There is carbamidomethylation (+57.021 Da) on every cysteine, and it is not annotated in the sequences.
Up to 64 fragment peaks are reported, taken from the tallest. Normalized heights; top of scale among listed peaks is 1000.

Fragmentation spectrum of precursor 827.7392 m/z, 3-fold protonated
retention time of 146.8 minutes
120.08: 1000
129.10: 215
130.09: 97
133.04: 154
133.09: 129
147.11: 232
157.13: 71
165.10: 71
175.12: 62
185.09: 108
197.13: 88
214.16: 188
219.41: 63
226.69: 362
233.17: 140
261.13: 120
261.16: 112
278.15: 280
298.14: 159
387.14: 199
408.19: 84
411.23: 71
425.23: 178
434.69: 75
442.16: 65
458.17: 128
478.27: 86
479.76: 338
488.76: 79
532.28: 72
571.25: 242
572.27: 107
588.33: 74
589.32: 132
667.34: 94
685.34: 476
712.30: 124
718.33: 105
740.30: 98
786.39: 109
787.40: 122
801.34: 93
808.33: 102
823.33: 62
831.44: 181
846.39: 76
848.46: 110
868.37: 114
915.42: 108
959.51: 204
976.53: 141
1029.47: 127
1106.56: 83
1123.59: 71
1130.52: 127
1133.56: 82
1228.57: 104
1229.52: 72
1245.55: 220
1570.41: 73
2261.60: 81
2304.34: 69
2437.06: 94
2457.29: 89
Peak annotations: y1 +K 147.11, y2 +M 278.15, y3 +F 425.23, y5 +PY 685.34, y6 +T 786.39, y7 +E 915.42, y8 +N 1029.47, y9 +T 1130.52, y10 +D 1245.55, b7 848.46, b8 +Q 976.53, b8(2+) 488.76, b9 +F 1123.59, y1-H2O 129.10, y1-NH3 130.09, y2-NH3 261.13, y3-NH3 408.19, y4-NH3 571.25, b5-H2O 588.33, b5-NH3 589.32, b7-NH3 831.44, b8-NH3 959.51, b8-H2O(2+) 479.76, b9-NH3 1106.56, b11-H2O(2+) 667.34, a2 214.16, internal FL-CO 233.17, internal FL 261.16, F immonium 120.08
Hits:
1. QLINHIEQFLDTNETPYFMK (confidence 99%)
Mods: none
Precursor error: -3.6 ppm
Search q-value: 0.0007
Protein match: X-ray repair cross-complementing protein 5 (XRCC5, P13010)
Location: 615-634
Termini: one end was not made by the enzyme
Residues the ladder does not order: Q1-E7, P16-Y17

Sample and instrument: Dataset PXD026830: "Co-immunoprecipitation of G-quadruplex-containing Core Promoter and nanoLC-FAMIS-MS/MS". The sample was prepared from Homo sapiens. Experimental condition: strain: HEK293T; material: nuclear extract; extract: pull-down with biotinylated G4-containing core promoter DNA; treatment: vehicle (DMSO). The digest was prepared with trypsin. Spectra from Orbitrap Exploris 480, fragmentation method HCD.